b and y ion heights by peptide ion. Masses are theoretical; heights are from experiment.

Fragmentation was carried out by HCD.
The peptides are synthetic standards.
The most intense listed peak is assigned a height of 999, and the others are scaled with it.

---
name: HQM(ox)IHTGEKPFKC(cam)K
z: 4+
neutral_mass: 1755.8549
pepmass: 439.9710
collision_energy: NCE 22
x: [147.113, 207.084, 266.125, 307.143, 332.155, 340.183, 382.679, 392.526, 404.231, 411.213, 413.160, 441.549, 475.711, 484.247, 497.263, 497.920, 526.244, 537.590, 539.759, 540.606, 547.787, 582.307, 616.316, 679.360]
rel_int: [62, 47, 94, 109, 406, 624, 156, 109, 187, 156, 78, 125, 312, 109, 281, 94, 140, 328, 390, 406, 999, 109, 172, 203]
assignment: ["y1", "b3^2", "b2", "y2", "b5^2", "y5^2", "b6^2", "b10^3", "y6^2", "y10^3", "b3", "b11^3", "b8^2", "b12^3", "y8^2", "y12^3", "b4", "b13^3", "b9^2", "y13^3", "y9^2", "y4", "y10^2", "y5"]

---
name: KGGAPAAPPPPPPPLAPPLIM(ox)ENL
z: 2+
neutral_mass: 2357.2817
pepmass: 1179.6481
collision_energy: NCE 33
x: [132.102, 246.145, 314.182, 375.187, 411.235, 482.272, 519.790, 522.223, 553.309, 568.317, 616.843, 635.307, 650.362, 673.385, 708.904, 747.415, 748.391, 757.430, 844.468, 845.444, 862.498, 941.520, 942.496, 1013.534, 1038.573, 1135.626, 1320.723, 1345.763, 1416.800, 1417.776, 1514.829, 1611.881]
rel_int: [10, 30, 70, 20, 50, 70, 70, 110, 719, 240, 20, 40, 160, 70, 110, 190, 100, 30, 180, 140, 20, 120, 999, 40, 70, 10, 40, 50, 390, 320, 10, 20]
assignment: ["y1", "y2", "b4", "y3", "b5", "b6", "b12^2", "y4", "b7", "b13^2", "b14^2", "y5", "b8", "b15^2", "b16^2", "b9", "y6", "b17^2", "b10", "y7", "b19^2", "b11", "y8", "y9", "b12", "b13", "y12", "b15", "b16", "y13", "y14", "y15"]

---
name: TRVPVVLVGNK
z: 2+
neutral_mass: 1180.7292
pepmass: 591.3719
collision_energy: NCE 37
x: [147.113, 258.156, 261.156, 277.176, 318.177, 326.711, 357.224, 383.253, 413.263, 417.246, 432.787, 454.277, 530.330, 540.848, 553.346, 629.398, 652.414, 765.498, 825.519, 864.567, 921.588, 924.588, 1035.631]
rel_int: [350, 180, 320, 20, 589, 60, 140, 100, 20, 250, 10, 10, 120, 20, 400, 60, 979, 999, 100, 320, 320, 30, 170]
assignment: ["y1", "b2", "y2", "b5^2", "y3", "b6^2", "b3", "b7^2", "y8^2", "y4", "b8^2", "b4", "y5", "y10^2", "b5", "y6", "b6", "b7", "y8", "b8", "b9", "y9", "b10"]

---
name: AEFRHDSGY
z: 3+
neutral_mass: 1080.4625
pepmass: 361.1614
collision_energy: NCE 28
x: [182.081, 201.087, 239.103, 321.161, 378.675, 422.191, 441.199, 450.702, 504.257, 505.720, 641.315, 756.342]
rel_int: [400, 260, 80, 100, 509, 539, 130, 999, 70, 120, 120, 40]
assignment: ["y1", "b2", "y2", "b5^2", "b6^2", "b7^2", "y7^2", "b8^2", "b4", "y8^2", "b5", "b6"]

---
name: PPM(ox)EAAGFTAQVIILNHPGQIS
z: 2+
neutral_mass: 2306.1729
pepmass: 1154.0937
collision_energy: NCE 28
x: [110.071, 471.191, 501.267, 542.228, 613.265, 638.326, 752.369, 817.355, 865.453, 903.964, 918.403, 978.537, 1045.030, 1091.621, 1101.572, 1105.567, 1117.498, 1190.689, 1216.567, 1318.748, 1329.651, 1389.785, 1442.735, 1490.833, 1694.922, 1806.921]
rel_int: [130, 120, 999, 230, 200, 320, 360, 180, 440, 430, 100, 460, 490, 230, 759, 200, 150, 120, 200, 160, 290, 130, 170, 190, 250, 200]
assignment: ["imm H", "b4", "y5", "b5", "b6", "y6", "y7", "b8", "y8", "b17^2", "b9", "y9", "b20^2", "y10", "b21^2", "y21^2", "b11", "y11", "b12", "y12", "b13", "y13", "b14", "y14", "y16", "b17"]

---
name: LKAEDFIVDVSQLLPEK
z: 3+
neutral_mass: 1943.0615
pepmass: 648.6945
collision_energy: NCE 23
x: [147.113, 187.108, 242.186, 276.155, 364.221, 373.208, 407.737, 409.226, 442.266, 457.271, 458.761, 486.292, 514.785, 516.274, 557.293, 564.319, 565.808, 599.376, 609.324, 673.354, 704.361, 727.435, 729.896, 786.438, 814.467, 817.445, 899.485, 913.535, 916.514, 1028.562, 1031.541, 1127.631, 1130.609, 1217.641, 1345.700, 1458.784]
rel_int: [50, 30, 30, 30, 20, 999, 110, 60, 30, 50, 70, 480, 30, 220, 30, 50, 80, 190, 80, 140, 170, 170, 230, 100, 460, 330, 10, 90, 90, 230, 240, 70, 70, 20, 30, 10]
assignment: ["y1", "y3^2", "b2", "y2", "y6^2", "y3", "y7^2", "b7^2", "b4", "y8^2", "b8^2", "y4", "y9^2", "b9^2", "b5", "y10^2", "b10^2", "y5", "b11^2", "b12^2", "b6", "y6", "b13^2", "b14^2", "y7", "b7", "b16^2", "y8", "b8", "y9", "b9", "y10", "b10", "b11", "b12", "b13"]

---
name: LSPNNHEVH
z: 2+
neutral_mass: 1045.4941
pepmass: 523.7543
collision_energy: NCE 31
x: [156.077, 201.123, 255.145, 375.170, 384.188, 423.696, 467.212, 521.247, 635.290, 663.321, 749.333, 792.363, 846.385, 891.432, 933.417]
rel_int: [210, 80, 40, 30, 20, 999, 240, 20, 30, 10, 40, 10, 180, 20, 20]
assignment: ["y1", "b2", "y2", "y6^2", "y3", "y7^2", "y8^2", "y4", "y5", "b6", "y6", "b7", "y7", "b8", "y8"]